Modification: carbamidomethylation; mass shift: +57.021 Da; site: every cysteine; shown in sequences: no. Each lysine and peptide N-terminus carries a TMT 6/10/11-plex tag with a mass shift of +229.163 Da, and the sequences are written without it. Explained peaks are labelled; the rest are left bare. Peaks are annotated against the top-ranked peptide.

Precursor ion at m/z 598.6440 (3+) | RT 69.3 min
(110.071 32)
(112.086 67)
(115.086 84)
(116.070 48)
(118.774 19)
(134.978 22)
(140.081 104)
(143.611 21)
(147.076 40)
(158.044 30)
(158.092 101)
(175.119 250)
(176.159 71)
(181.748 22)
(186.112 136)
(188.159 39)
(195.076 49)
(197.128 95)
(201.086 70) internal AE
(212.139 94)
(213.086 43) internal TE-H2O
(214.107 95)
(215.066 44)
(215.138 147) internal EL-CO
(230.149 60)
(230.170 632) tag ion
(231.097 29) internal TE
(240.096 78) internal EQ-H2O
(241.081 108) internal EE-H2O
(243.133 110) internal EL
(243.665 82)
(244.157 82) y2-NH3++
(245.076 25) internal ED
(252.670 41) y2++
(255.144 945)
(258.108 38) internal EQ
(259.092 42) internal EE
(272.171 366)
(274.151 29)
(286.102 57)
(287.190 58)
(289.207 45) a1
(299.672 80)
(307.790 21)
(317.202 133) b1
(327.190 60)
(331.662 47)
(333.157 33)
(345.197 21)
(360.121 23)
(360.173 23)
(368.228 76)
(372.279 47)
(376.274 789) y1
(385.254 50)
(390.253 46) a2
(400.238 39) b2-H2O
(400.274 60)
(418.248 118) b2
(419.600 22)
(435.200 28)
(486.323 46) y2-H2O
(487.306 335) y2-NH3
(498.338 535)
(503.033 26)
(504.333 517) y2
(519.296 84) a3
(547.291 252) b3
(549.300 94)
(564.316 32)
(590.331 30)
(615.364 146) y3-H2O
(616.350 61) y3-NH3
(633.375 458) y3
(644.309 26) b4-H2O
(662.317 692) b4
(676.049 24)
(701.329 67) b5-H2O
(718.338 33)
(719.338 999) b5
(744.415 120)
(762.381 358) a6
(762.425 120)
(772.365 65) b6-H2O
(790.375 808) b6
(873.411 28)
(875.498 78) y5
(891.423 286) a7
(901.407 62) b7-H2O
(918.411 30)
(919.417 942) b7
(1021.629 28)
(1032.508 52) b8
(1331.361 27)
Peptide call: STEDGAELEEQK
Reliability: confident
Mods: only the fixed ones
Elemental formula: C69[13C]8H126N16[15N]2O30
Mass error: +0.3 ppm
Share of listed intensity explained: 65%
Bonds covered: 11 of 11
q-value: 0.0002
Organism: Homo sapiens
Observed mass: 1792.910 Da
Order taken from the database: none

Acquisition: The analysed material came from Homo sapiens. Recorded for this sample: strain: MIA PaCa-2; material: cells. Digestion of the proteins employed trypsin. Recorded on Q Exactive.